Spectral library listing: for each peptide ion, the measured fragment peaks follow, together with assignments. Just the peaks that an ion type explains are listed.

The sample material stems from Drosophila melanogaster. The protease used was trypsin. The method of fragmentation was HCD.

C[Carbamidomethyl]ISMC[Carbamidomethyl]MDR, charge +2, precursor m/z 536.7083
- 799.293, Intensität 100 y6
- 246.128, Intensität 90 a2
- 175.120, Intensität 19 y1
- 133.044, Intensität 15 a1
- 581.219, Intensität 12 y4
- 712.261, Intensität 11 y5
- 274.123, Intensität 7 b2
- 912.375, Intensität 6 y7
- 361.156, Intensität 5 b3
Match confidence: very strong, 99%

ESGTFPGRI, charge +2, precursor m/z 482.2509
- 442.279, Intensität 100 y4
- 120.081, Intensität 29 imm F
- 589.348, Intensität 27 y5
- 747.418, Intensität 17 y7
- 357.142, Intensität 15 b4-H2O
- 131.082, Intensität 10 internal GT-CO
- 199.072, Intensität 7 b2-H2O
- 345.226, Intensität 6 y3
- 425.252, Intensität 6 y4-NH3
- 189.088, Intensität 6 a2
- 690.396, Intensität 5 y6
- 834.452, Intensität 4 y8
- 217.083, Intensität 4 b2
- 102.056, Intensität 4 a1
- 159.077, Intensität 4 internal GT
- 311.184, Intensität 3 internal PGR
- 141.066, Intensität 3 internal GT-H2O
Match confidence: very strong, 99%

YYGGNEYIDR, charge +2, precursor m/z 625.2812
- 136.076, Intensität 100 imm Y
- 923.426, Intensität 86 y8
- 299.140, Intensität 55 a2
- 175.120, Intensität 26 y1
- 1086.490, Intensität 14 y9
- 566.296, Intensität 10 y4
- 290.147, Intensität 10 y2
- 866.403, Intensität 9 y7
- 327.135, Intensität 6 b2
- 403.231, Intensität 5 y3
- 695.339, Intensität 5 y5
- 809.382, Intensität 4 y6
- 906.401, Intensität 4 y8-NH3
Match confidence: very strong, 99%

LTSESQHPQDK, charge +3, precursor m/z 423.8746
- 129.103, Intensität 100 y1-H2O
- 487.253, Intensität 81 y4
- 147.114, Intensität 36 y1
- 839.404, Intensität 33 y7
- 130.087, Intensität 30 y1-NH3
- 187.145, Intensität 29 a2
- 110.072, Intensität 21 imm H
- 606.303, Intensität 13 y5-H2O
- 624.313, Intensität 13 y5
- 215.140, Intensität 12 b2
- 262.141, Intensität 12 y2
- 528.746, Intensität 11 y9++ isotope
- 528.242, Intensität 11 y9++
- 101.072, Intensität 9 imm Q
- 968.442, Intensität 8 y8
Match confidence: very strong, 99%

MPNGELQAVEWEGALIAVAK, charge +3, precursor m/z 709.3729
- 159.092, Intensität 100 imm W
- 742.486, Intensität 96 y8
- 841.392, Intensität 43 b8
- 871.530, Intensität 36 y9
- 388.257, Intensität 34 y4
- 1069.503, Intensität 33 b10
- 770.353, Intensität 29 b7
- 940.462, Intensität 26 b9
- 218.151, Intensität 24 y2
- 1057.608, Intensität 22 y10
- 102.056, Intensität 21 imm E
- 642.295, Intensität 17 b6
- 1186.651, Intensität 17 y11
- 501.342, Intensität 16 y5
- 298.120, Intensität 15 internal EW-H2O
- 614.426, Intensität 15 y6
- 317.220, Intensität 13 y3
- 685.465, Intensität 13 y7
- 398.170, Intensität 12 internal PNGE
- 529.209, Intensität 12 b5
- 316.131, Intensität 11 internal EW
- 129.103, Intensität 11 y1-H2O
- 639.311, Intensität 11 internal PNGELQ
- 824.366, Intensität 10 b8-NH3
- 147.113, Intensität 9 y1
- 242.151, Intensität 8 internal LQ
- 171.113, Intensität 8 internal AV
- 511.254, Intensität 8 internal PNGEL
- 1052.476, Intensität 6 b10-NH3
Match confidence: very strong, 99%